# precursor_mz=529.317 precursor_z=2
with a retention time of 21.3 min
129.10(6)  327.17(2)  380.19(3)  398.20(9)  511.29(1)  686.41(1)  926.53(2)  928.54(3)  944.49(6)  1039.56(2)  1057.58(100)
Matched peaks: y6 (686.41); b8 (926.53)
Match: KKDPVTKEL
Probability correct: 90%
Modified residues: none | Elemental formula: C47H84N12O15 | Calculated mass: 1056.6179 Da | Share of listed intensity explained: 2% | Bonds covered: 2 of 8 | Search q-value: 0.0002 | From protein: Oxysterol-binding protein 1 (OSBP, P22059) | Organism: Homo sapiens | Order not shown by the fragments: K1-D3, P4-E8

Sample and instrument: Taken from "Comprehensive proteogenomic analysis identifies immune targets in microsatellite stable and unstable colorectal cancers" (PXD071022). Sample origin: Homo sapiens. Conditions of this sample: material: primary tumor tissue (colon); clinical group: colorectal adenocarcinoma; extract: HLA class I peptides (W6/32 immunoprecipitation). No protease step here; the peptides were measured undigested. MS instrument: Orbitrap Ascend.